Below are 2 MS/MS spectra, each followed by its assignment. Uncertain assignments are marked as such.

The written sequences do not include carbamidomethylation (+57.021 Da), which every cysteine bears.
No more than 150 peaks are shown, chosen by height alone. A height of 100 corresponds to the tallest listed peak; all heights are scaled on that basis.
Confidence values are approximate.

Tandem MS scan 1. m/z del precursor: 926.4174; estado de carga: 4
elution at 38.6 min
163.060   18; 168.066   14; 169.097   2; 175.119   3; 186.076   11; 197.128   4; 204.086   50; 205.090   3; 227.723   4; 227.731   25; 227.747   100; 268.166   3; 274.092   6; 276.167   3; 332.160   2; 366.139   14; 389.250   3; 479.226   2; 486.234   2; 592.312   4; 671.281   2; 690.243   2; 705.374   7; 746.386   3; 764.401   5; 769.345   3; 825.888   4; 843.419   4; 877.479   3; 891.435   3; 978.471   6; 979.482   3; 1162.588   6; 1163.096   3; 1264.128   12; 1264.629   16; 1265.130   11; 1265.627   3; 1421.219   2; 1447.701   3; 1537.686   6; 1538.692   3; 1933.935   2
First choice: ITAPAYFILGGN(HexNAc2Hex6)QSGEGCVITR, 90%
Fragment annotation: 168.066: HexNAc-2H2O; 169.097: AP internal; 175.119: y1; 186.076: HexNAc-H2O; 197.128: b2-H2O; 204.086: HexNAc; 205.090: HexNAc iso1; 268.166: b3-H2O; 276.167: y2; 332.160: PAY internal; 366.139: HexHexNAc; 389.250: y3; 479.226: PAYF internal; 592.312: PAYFI internal; 705.374: y6; 746.386: b7-H2O; 764.401: b7; 877.479: b8; 891.435: y8; 978.471: y9; 979.482: y9 iso1; 1162.588: Y0++; 1163.096: Y0++ iso1; 1264.128: Y1++; 1264.629: Y1++ iso1; 1265.130: Y1++ iso2; 1265.627: Y1++ iso3; 1447.701: y14

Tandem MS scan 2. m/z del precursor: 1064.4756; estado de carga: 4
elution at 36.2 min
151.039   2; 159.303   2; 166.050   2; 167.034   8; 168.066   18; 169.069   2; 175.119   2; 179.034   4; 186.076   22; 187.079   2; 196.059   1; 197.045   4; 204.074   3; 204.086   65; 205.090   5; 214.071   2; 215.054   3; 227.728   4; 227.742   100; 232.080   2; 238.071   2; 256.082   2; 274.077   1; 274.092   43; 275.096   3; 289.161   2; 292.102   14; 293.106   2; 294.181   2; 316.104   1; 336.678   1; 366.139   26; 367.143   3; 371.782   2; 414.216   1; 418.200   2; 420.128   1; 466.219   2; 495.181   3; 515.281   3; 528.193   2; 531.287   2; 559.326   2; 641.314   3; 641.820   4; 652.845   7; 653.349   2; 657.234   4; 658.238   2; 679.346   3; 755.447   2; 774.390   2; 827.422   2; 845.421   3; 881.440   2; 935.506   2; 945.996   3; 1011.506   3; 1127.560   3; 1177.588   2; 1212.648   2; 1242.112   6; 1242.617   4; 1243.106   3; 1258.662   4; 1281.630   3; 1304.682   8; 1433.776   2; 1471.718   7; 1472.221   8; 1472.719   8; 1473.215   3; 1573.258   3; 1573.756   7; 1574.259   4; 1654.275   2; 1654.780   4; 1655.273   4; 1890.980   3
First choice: unidentified

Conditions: Digested with trypsin. The experiment used HCD for fragmentation.